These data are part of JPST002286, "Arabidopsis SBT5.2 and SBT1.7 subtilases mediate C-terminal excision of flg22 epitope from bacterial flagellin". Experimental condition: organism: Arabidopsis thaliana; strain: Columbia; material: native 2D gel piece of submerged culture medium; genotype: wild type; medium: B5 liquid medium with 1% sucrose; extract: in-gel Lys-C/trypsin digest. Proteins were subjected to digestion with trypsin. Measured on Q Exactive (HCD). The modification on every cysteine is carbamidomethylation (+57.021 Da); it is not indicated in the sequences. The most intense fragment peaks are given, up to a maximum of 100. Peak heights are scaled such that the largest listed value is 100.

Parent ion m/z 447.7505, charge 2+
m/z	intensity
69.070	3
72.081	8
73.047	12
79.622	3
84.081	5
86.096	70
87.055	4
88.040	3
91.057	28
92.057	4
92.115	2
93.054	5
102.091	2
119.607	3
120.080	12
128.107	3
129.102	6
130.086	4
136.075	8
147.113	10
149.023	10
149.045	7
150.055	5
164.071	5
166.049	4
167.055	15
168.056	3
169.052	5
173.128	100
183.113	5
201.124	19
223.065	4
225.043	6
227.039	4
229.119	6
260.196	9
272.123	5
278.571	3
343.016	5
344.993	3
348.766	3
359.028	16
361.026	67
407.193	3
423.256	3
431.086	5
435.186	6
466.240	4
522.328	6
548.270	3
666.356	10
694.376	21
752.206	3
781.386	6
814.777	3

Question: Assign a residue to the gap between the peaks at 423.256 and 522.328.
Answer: The gap is 99.072, which matches valine (V), residue mass 99.068.

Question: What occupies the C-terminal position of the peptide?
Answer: Lysine, i.e. K.

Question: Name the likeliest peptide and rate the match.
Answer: SIGDVYLK
Estimated confidence: 0.99

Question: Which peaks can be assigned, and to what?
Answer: 72.081: imm. V; 84.081: imm. K-17; 86.096: imm. L/I; 88.040: imm. D; 129.102: y1-18; 130.086: y1-17; 136.075: imm. Y; 147.113: y1; 173.128: a2; 183.113: b2-18; 201.124: b2; 260.196: y2; 272.123: internal GDV; 423.256: y3; 435.186: internal GDVY; 522.328: y4; 694.376: y6

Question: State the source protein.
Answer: Probable protein phosphatase 2C 46 (PP2C46, Q9SD12, Arabidopsis thaliana), residues 231 to 238 (other genes whose proteins hold it: 25).

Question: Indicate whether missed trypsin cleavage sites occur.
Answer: The peptide contains none.

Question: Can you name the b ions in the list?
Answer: b2.

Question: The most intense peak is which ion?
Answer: At m/z 173.128 the ion is a2, which denotes the first 2 residues (SI), charge 1+, minus CO.